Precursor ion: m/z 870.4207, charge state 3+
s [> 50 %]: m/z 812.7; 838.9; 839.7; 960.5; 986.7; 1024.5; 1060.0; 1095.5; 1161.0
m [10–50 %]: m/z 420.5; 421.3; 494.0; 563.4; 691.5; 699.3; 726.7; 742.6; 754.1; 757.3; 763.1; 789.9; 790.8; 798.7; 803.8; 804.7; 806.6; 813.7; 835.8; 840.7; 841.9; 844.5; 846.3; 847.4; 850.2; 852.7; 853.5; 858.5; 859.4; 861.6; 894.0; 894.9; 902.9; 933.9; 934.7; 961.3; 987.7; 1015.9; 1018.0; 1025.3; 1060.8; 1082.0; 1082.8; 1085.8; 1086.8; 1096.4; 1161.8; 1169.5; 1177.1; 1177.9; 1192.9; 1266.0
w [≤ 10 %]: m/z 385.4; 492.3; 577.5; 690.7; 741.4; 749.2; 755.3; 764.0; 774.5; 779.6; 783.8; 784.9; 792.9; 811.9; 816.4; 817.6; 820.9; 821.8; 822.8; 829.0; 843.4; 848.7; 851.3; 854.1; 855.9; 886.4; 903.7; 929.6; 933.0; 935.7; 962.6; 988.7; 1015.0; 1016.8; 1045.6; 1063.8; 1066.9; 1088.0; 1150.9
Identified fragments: 385.4 y3+ +LPR, 742.6 y6+ +EEV, 839.7 y7+ +P, 420.5 y7++, 986.7 y8+ +F, 1085.8 y9+ +V, 838.9 y14++, 902.9 y15++ +Q, 960.5 y16++ +D, 1024.5 y17++ +Q, 1060.0 y18++ +A, 1095.5 y19++ +A, 1161.0 y20++ +M, 421.3 b3+ +AW[Dioxidation]M, 492.3 b4+ +A, 563.4 b5+ +A, 691.5 b6+ +Q, 806.6 b7+ +D, 763.1 b13++, 812.7 b14++ +V, 886.4 b15++ +F, 1063.8 b18++ +PEE, 840.7 y7+ 13C, 987.7 y8+ 13C, 1086.8 y9+ 13C
Ranking: {"AW[Dioxidation]MAAQDQPHENLVFPEEVLPR": "moderate", "AWM[Dioxidation]AAQDQPHENLVFPEEVLPR": "very low"}
Positional isomers that this scan does not fully resolve.
Protein: Photosystem II D2 protein (psbD, C7B2K2)
Organism: Selaginella moellendorffii
Neutral mass: 2608.240 Da

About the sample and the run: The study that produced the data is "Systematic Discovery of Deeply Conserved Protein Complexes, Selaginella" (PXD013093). Organism of origin: Selaginella moellendorffii. The protease used was trypsin. The instrument used was Orbitrap Fusion Lumos. Fragment tolerance: 0.5 m/z.